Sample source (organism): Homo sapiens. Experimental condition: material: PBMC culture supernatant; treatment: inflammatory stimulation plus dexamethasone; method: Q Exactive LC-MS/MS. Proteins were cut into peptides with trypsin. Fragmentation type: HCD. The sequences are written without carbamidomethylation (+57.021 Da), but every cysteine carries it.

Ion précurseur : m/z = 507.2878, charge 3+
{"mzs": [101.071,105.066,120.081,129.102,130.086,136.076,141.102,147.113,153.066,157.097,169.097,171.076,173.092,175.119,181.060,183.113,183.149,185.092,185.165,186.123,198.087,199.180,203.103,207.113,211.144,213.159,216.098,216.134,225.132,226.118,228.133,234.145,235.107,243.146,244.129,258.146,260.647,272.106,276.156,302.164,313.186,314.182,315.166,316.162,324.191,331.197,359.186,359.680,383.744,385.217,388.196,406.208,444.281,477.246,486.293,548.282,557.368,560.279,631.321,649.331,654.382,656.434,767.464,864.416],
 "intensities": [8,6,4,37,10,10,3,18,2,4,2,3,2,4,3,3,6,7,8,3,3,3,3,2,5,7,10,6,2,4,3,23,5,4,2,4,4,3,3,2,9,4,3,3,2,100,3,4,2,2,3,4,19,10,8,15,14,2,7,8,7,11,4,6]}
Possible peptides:
1. GGKYAATSQVLLPSK	0.99
Formula: C68H114N18O21
Monoisotopic mass: 1518.8406 Da
Cleavages seen: 11 of 14
Residues the ladder does not order: G1-K3, S8-Q9
Marked peaks:
ion	m/z
Q immonium	101.071
y1-H2O	129.102
y1-NH3	130.086
Y immonium	136.076
y1	147.113
y3-H2O++	157.097
AT internal	173.092
LP-CO internal	183.149
PS internal	185.092
VL-CO internal	185.165
GK internal	186.123
SQ-H2O internal	198.087
YA-CO internal	207.113
LP internal	211.144
VL internal	213.159
SQ internal	216.098
y2-H2O	216.134
b3-H2O	225.132
b3-NH3	226.118
QV internal	228.133
y2	234.145
YA internal	235.107
b3	243.146
AAT internal	244.129
y3-H2O	313.186
SQV internal	315.166
b7-H2O++	316.162
y3	331.197
b8-H2O++	359.680
y7-H2O++	383.744
b4-H2O	388.196
b4	406.208
y4	444.281
b5	477.246
b6	548.282
y5	557.368
b7-H2O	631.321
b7	649.331
y6	656.434
y7-NH3	767.464
b9	864.416